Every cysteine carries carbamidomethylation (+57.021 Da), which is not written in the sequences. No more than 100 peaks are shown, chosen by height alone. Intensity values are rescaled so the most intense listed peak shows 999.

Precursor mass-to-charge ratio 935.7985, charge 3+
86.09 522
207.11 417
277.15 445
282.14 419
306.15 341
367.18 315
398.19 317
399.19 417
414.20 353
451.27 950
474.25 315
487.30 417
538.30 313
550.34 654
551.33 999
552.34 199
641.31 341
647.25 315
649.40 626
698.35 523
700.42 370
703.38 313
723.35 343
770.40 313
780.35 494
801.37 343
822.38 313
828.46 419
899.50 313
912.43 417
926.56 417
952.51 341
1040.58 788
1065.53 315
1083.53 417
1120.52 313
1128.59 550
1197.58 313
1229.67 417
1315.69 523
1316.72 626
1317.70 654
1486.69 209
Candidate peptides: {"QTSVADLLASFNDQSTSDYLVVYLR": 0.90}
Elemental formula: C124H193N31O43; Precursor error: -4.7 ppm; Cleavages seen: 7 of 24; From protein: Ubiquitin thioesterase OTUB1 (OTUB1, Q96FW1); Protein positions: 152-176; Protein's organism: Homo sapiens; Order not fixed by the main ion series: Q1-L8, S10-Q14, S15-S17, D18-L20, Y23-R25
Fragment ions: y3 = 451.27, y4 = 550.34, y5 = 649.40, y8 = 1040.58, y11 = 1315.69, b8 = 828.46, b9 = 899.50, b4-NH3 = 399.19, b7-NH3 = 698.35

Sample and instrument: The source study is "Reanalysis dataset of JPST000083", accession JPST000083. The analysed material came from Homo sapiens. Experimental condition: strain: 414C2 induced pluripotent stem cell line; material: cells. The sample was digested using trypsin. Acquisition instrument: TripleTOF 5600.